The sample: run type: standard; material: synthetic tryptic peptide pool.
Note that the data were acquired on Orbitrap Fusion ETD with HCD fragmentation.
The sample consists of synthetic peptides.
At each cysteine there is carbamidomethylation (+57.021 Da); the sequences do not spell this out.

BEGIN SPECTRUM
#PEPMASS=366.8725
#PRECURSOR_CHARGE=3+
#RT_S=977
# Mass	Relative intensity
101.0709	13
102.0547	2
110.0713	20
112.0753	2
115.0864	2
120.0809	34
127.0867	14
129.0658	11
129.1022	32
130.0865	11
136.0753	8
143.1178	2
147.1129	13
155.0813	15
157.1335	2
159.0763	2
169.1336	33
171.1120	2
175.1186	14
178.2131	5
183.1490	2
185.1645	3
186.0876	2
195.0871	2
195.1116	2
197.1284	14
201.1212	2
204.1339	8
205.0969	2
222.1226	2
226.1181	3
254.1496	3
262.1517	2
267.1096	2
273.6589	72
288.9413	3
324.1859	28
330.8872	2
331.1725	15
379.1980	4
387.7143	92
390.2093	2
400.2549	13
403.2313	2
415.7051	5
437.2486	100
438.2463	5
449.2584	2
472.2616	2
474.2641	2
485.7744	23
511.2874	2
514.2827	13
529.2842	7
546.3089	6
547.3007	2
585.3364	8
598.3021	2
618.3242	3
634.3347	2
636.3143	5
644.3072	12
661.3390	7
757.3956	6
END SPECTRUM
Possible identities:
1. AGPVLDGARSR | secure
Modified residues: none | Molecular formula: C45H79N17O15 | Calculated mass: 1097.5942 Da | Share of listed intensity explained: 69% | Measured neutral mass: 1097.596 Da | Specificity: one end was not made by the enzyme | Order not shown by the fragments: G7-R9
What each peak is: 101.0709 [a2+], 127.0867 [internal GP-CO], 129.0658 [b2+], 155.0813 [internal GP], 169.1336 [internal PV-CO], 175.1186 [y1+], 197.1284 [internal PV], 226.1181 [b3+], 254.1496 [internal GPV], 262.1517 [y2+], 273.6589 [y5++], 324.1859 [y9+++], 331.1725 [y6++], 379.1980 [y7-NH3++], 387.7143 [y7++], 437.2486 [y8++], 472.2616 [y4-NH3+], 485.7744 [y9++], 514.2827 [y10++], 529.2842 [y5-NH3+], 546.3089 [y5+], 644.3072 [y6-NH3+], 661.3390 [y6+], 757.3956 [y7-NH3+]